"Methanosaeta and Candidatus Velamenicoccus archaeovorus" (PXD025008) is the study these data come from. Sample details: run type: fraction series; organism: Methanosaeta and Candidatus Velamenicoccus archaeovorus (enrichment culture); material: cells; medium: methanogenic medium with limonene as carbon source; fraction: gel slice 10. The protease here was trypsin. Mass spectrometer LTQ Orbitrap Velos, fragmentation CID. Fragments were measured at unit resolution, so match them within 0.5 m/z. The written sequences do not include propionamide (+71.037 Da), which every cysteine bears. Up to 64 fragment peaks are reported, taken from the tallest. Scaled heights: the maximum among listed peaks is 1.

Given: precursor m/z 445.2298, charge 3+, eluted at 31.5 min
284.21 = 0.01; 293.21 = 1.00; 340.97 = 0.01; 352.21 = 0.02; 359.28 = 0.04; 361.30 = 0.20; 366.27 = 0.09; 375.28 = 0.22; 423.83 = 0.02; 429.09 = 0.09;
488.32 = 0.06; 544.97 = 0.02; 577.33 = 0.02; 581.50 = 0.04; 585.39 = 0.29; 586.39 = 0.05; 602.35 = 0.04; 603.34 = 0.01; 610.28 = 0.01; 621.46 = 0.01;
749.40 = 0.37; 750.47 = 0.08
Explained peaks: {"y3": 359.28, "y5": 585.39, "y10 2+": 581.50, "b6": 602.35, "b7": 749.40, "b7 2+": 375.28, "b8 2+": 423.83, "b10 2+": 544.97, "b7-H2O 2+": 366.27, "y5 isotope": 586.39, "b6 isotope": 603.34, "b7 isotope": 750.47}
Proposed sequence: TAKDEGFPEIAR
Assignment confidence: 99%
PTMs: none
Calculated mass: 1332.6674 Da
Share of listed intensity explained: 47%
Bonds covered: 6 of 11
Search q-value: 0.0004
Measured neutral mass: 1332.668 Da